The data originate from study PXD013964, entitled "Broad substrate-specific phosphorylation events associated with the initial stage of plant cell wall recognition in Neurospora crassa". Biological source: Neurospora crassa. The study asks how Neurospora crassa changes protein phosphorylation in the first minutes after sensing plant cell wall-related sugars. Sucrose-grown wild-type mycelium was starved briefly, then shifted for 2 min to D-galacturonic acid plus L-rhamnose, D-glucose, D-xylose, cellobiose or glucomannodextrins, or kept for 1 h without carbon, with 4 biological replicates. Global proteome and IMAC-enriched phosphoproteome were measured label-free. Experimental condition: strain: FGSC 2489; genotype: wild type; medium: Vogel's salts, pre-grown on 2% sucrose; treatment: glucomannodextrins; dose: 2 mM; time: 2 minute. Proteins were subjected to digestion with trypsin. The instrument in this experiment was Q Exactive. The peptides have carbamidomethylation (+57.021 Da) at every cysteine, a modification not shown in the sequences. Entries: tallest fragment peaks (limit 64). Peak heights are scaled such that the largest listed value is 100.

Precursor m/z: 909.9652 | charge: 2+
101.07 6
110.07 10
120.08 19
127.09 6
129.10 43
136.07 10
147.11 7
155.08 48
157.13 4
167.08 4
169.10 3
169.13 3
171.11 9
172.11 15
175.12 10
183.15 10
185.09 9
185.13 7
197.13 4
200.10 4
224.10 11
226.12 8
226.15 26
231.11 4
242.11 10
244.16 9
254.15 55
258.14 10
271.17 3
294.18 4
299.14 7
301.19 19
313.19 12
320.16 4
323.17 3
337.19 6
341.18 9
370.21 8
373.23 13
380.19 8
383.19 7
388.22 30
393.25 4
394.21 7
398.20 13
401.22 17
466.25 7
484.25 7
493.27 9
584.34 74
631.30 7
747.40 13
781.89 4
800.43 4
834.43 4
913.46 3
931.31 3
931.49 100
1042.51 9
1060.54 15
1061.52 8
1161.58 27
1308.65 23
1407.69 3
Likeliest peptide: IGSPGVFTEPSYPVSGPK (confidence 0.99)
Modifications: none; Error: -2.3 ppm; Bonds covered: 13 of 17
Fragment annotation: 931.49 [y9] | 584.34 [y6] | 254.15 [internal PGV] | 155.08 [internal PG] | 129.10 [y1-H2O] | 388.22 [y4] | 1161.58 [y11] | 226.15 [y2-H2O] | 1308.65 [y12] | 120.08 [Imm-F] | 301.19 [y3] | 401.22 [internal PGVF] | 1060.54 [y10] | 747.40 [y7] | 224.10 [internal GSP-H2O] | 242.11 [internal GSP] | 258.14 [b3] | 136.07 [Imm-Y] | 341.18 [internal SPGV] | 493.27 [b6-H2O] | 171.11 [b2] | 244.16 [y2] | 1042.51 [y10-H2O] | 185.09 [internal SP] | 370.21 [y4-H2O] | 631.30 [internal PGVFTE] | 299.14 [internal GSPG] | 394.21 [b5-H2O] | 466.25 [y9++] | 147.11 [y1] | 337.19 [b4-H2O] | 127.09 [internal PG-CO] | 167.08 [internal SP-H2O] | 834.43 [y8] | 197.13 [internal PV] | 169.13 [internal PV-CO]